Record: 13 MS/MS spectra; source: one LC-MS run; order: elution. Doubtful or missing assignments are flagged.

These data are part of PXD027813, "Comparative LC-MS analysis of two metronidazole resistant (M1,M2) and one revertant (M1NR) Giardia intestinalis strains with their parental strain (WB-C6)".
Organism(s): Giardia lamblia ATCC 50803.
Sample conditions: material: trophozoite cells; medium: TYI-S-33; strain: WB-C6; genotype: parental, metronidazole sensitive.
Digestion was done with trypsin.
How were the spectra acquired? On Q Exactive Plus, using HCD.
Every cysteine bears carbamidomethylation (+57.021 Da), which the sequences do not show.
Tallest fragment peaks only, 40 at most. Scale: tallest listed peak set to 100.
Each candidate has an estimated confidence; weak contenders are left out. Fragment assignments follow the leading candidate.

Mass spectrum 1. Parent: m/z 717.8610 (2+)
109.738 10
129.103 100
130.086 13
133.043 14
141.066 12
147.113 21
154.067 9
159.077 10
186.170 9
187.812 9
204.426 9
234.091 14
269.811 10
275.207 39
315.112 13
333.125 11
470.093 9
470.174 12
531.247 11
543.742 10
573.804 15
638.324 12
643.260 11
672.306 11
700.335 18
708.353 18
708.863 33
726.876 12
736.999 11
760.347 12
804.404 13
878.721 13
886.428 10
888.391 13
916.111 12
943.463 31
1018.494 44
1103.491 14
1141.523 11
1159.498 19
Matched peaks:
147.113,y1 +K
275.207,y2 +K
804.404,y7
1018.494,y9 +DV
573.804,y10 2+ +K
638.324,y11 2+ +E
159.077,b2 +AS
531.247,b5 +EKD
888.391,b8 +VEE
1159.498,b11 +VGD
129.103,y1-H2O
130.086,y1-NH3
141.066,b2-H2O
1141.523,b11-H2O
708.353,precursor-H2O 2+
Top candidate: ASEKDVEEVGDKK selected as M+1 (confidence 99%)

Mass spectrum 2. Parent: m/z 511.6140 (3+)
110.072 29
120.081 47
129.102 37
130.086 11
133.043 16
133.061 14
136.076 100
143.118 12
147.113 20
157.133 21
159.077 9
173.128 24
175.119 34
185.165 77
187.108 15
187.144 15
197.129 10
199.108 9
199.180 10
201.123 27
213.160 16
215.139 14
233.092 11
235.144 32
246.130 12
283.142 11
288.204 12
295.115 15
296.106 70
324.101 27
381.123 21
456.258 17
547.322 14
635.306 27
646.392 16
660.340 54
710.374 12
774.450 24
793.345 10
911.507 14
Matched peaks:
175.119,y1 +R
547.322,y5
646.392,y6 +V
774.450,y7 +Q
911.507,y8 +H
456.258,y8 2+
660.340,y12 2+
213.160,b2 +LV
185.165,a2
159.077,GT internal
173.128,VT-CO internal
187.108,VS internal
187.144,TL-CO internal
197.129,TL-H2O internal
201.123,VT internal
215.139,TL internal
110.072,imm. H
136.076,imm. Y
Top candidate: LVSGTYHQVTTLGR selected as M+1 (confidence 90%)

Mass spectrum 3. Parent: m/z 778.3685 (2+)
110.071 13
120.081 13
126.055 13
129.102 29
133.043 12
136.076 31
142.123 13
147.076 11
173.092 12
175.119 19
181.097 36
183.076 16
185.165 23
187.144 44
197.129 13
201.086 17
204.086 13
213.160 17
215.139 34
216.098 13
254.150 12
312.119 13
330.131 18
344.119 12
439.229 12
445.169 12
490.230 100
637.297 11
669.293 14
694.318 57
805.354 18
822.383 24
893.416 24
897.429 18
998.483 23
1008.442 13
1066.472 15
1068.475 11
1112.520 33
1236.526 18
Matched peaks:
175.119,y1 +R
439.229,y3 +YT
897.429,y7
998.483,y8 +T
1112.520,y9 +N
201.086,b2 +EA
330.131,b3 +E
183.076,b2-H2O
312.119,b3-H2O
173.092,a2
136.076,imm. Y
Top candidate: EAELNTTEEVYTR selected as M+1 (confidence 99%)

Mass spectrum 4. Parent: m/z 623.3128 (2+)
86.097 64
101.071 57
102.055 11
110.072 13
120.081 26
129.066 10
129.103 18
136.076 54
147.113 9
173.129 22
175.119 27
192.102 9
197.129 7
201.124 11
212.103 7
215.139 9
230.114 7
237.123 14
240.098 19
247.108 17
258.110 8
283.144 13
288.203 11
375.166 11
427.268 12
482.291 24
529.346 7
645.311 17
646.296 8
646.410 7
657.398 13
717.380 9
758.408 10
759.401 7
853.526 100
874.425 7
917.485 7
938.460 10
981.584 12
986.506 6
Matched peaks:
175.119,y1 +R
645.311,y5
986.506,y8 +LDI
258.110,b2 +EQ
240.098,b2-H2O
102.055,a1
230.114,a2
86.097,imm. L/I
101.071,imm. Q
110.072,imm. H
120.081,imm. F
Top candidate: EQLDIGEFHR selected as M+2 (confidence 55%)

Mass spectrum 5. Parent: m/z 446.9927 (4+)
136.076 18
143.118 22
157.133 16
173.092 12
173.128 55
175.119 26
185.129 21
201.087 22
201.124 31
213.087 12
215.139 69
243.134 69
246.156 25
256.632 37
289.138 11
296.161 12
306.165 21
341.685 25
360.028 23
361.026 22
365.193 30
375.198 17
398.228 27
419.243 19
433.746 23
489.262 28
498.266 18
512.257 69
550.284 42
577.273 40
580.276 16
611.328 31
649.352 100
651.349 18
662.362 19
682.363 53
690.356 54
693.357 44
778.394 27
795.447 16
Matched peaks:
175.119,y1 +R
246.156,y2 +A
375.198,y3 +E
512.257,y4 +H
256.632,y4 2+
611.328,y5 +V
306.165,y5 2+
682.363,y6 +A
341.685,y6 2+
795.447,y7 +L
398.228,y7 2+
433.746,y8 2+ +A
498.266,y9 2+ +E
365.193,b3 +LNH
577.273,b5 +PD
289.138,b5 2+
690.356,b6 +I
489.262,y9-H2O 2+
662.362,a6
157.133,AL-CO internal
173.092,EA-CO internal
185.129,AL internal
201.087,EA internal
213.087,PD internal
Top candidate: LNHPDIVEALAVHEAR selected as M+1 (confidence 99%)

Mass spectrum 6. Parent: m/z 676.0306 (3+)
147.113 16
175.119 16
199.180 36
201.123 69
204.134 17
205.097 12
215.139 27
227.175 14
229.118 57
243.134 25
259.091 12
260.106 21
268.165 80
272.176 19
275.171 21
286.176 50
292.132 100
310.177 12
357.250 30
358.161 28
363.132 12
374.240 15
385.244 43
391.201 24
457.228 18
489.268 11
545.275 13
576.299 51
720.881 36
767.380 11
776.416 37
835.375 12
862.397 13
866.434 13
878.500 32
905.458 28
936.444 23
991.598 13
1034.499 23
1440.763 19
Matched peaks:
147.113,y1 +K
204.134,y2 +G
275.171,y3 +A
374.240,y4 +V
489.268,y5 +D
576.299,y6 +S
776.416,y8 +TV
905.458,y9 +E
1034.499,y10 +E
1440.763,y14
720.881,y14 2+
229.118,b2 +VE
358.161,b3 +E
457.228,b4 +V
878.500,b8
201.123,a2
215.139,IE-CO internal
243.134,IE internal
259.091,EE internal
Top candidate: VEEVKPPVIEETVSDVAGK selected as M+1 (confidence 99%)

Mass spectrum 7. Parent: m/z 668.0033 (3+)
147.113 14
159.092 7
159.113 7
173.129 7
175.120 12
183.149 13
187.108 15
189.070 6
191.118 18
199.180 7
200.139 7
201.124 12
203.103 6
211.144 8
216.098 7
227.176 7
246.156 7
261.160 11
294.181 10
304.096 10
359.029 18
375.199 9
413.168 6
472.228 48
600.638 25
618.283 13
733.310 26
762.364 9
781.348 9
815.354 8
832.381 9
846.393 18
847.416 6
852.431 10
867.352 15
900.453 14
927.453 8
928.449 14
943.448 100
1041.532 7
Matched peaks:
175.120,y1 +R
246.156,y2 +A
375.199,y3 +E
618.283,y5 +QD
733.310,y6 +D
846.393,y7 +L
943.448,y8 +P
472.228,y8 2+
832.381,b7
815.354,b7-NH3
927.453,b8-H2O
928.449,b8-NH3
1041.532,b9-NH3
183.149,LP-CO internal
199.180,LL-CO internal
211.144,LP internal
227.176,LL internal
413.168,PEAD internal
Top candidate: QKYPEADLLPLDQDEAR selected as M+1 (confidence 99%)

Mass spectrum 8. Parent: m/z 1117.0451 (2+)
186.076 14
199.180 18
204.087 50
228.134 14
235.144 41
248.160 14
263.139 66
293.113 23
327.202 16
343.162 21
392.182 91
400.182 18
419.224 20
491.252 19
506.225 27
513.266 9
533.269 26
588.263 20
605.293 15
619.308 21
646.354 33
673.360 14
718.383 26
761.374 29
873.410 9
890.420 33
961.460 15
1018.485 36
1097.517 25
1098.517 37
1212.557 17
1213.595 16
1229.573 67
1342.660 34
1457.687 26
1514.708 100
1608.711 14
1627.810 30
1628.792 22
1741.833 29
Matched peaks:
248.160,y2 +TK
419.224,y4 +GN
533.269,y5 +N
646.354,y6 +L
761.374,y7 +D
961.460,y9 +AE
1018.485,y10 +G
1229.573,y12 +NP
1457.687,y14 +DL
1514.708,y15 +G
1627.810,y16 +L
1741.833,y17 +N
263.139,b2 +VY
392.182,b3 +E
491.252,b4 +V
605.293,b5 +N
718.383,b6 +L
890.420,b8 +GD
1342.660,b13
1097.517,y11-H2O
1098.517,y11-NH3
1212.557,y12-NH3
588.263,b5-NH3
873.410,b8-NH3
235.144,a2
228.134,NL internal
293.113,YE internal
327.202,VNL internal
343.162,EVN internal
400.182,NLGD internal
506.225,YEVN internal
Top candidate: VYEVNLGDLNPGAEDLNGNTK selected as M+1 (confidence 99%)

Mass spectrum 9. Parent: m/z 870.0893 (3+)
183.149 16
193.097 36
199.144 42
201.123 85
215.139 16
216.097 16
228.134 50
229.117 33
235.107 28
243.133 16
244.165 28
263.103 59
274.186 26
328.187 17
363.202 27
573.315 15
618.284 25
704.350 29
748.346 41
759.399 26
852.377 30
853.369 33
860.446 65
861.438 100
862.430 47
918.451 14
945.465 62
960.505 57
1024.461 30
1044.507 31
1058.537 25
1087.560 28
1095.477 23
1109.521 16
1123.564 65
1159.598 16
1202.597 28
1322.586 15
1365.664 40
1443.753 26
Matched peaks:
573.315,y5
704.350,y6 +M
860.446,y8 +GV
1087.560,y10 +NL
1202.597,y11 +D
1443.753,y13 +LQ
1044.507,y19 2+
228.134,b3 +GLG
201.123,y2-NH3
Top candidate: GLGYEAQSQTELQDNLGVMHAFAK selected as M+1 (confidence 90%)

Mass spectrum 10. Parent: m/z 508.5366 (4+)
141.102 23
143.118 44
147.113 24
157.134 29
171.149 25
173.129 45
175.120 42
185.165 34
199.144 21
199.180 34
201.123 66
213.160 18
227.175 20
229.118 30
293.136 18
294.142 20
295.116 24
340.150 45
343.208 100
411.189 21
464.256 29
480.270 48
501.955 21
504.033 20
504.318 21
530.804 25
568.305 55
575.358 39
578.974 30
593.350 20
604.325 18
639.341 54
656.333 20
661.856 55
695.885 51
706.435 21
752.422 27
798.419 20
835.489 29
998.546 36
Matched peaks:
175.120,y1 +R
343.208,y3 +PA
480.270,y4 +H
593.350,y5 +L
706.435,y6 +L
835.489,y7 +E
998.546,y8 +Y
568.305,y9 2+ +H
639.341,y11 2+ +AA
695.885,y12 2+ +L
464.256,y12 3+
752.422,y13 2+ +L
501.955,y13 3+
340.150,b3-NH3
411.189,b4-NH3
504.033,precursor-NH3 4+
185.165,VL-CO internal
199.180,LL-CO internal
201.123,DL-CO internal
213.160,VL internal
227.175,LL internal
229.118,DL internal
Top candidate: QDLAVLLAAHYELLHPAR selected as M+1 (confidence 99%)

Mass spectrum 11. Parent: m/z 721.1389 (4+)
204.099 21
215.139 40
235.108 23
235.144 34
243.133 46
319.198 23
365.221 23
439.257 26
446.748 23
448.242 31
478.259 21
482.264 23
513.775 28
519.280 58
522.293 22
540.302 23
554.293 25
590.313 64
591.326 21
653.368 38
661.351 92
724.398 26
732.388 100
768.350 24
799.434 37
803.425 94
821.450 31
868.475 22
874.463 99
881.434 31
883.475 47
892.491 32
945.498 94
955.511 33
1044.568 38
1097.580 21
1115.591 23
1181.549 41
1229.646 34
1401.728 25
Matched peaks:
319.198,y3 +TAK
448.242,y4 +E
519.280,y5 +A
590.313,y6 +A
661.351,y7 +A
732.388,y8 +A
803.425,y9 +A
874.463,y10 +A
945.498,y11 +A
1229.646,y15
1401.728,y17 +TA
799.434,y19 2+ +PV
883.475,y21 2+ +PA
243.133,b2 +EL
1115.591,b12
439.257,b4-H2O
540.302,b5-H2O
868.475,b9-H2O
955.511,b10-H2O
1097.580,b12-H2O
215.139,a2
365.221,PAPV internal
Top candidate: ELLTTLGSASAAPAPVTAGGAVAAAAAAAETAK selected as M+1 (confidence 90%)

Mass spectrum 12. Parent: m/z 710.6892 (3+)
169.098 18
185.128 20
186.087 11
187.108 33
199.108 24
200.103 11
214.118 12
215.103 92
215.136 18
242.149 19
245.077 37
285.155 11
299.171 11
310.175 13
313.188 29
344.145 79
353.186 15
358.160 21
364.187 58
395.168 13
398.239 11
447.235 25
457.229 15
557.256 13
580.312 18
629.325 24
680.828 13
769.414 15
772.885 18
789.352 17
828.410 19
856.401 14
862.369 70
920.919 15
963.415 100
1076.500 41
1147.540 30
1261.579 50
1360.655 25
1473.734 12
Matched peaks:
310.175,y2 +YK
447.235,y3 +H
862.369,y7
963.415,y8 +T
1076.500,y9 +L
1147.540,y10 +A
1261.579,y11 +N
1360.655,y12 +V
680.828,y12 2+
1473.734,y13 +L
772.885,y14 2+ +A
215.103,b2 +VD
344.145,b3 +E
457.229,b4 +L
769.414,b7 +QAL
828.410,y15-NH3 2+
187.108,a2
185.128,AL internal
186.087,NA internal
200.103,QA internal
214.118,VN internal
242.149,LQ internal
245.077,DE internal
285.155,VNA internal
299.171,NAL internal
313.188,LQA internal
358.160,DEL internal
398.239,ALVN internal
Top candidate: VDELQALVNALTGENDHYK selected as M+1 (confidence 99%)

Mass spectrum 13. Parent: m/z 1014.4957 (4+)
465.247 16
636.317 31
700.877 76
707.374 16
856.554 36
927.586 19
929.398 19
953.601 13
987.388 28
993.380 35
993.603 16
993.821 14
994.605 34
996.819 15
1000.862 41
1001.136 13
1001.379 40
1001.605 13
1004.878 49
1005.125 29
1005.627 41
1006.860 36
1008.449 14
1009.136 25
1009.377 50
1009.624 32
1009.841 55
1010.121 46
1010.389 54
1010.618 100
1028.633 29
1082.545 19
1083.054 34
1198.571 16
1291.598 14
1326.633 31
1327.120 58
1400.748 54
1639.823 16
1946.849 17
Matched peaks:
856.554,y8
927.586,y9 +A
1028.633,y10 +T
1400.748,y13 +PDC
700.877,y13 2+
465.247,b4
707.374,b6 +IE
1639.823,b15
1010.618,y10-H2O
1198.571,y22-NH3 2+
Top candidate: IDVHIEPGAFDGFQIPHYGEGDWAPDCTAGDLVIIVK selected as M+3 (confidence 60%)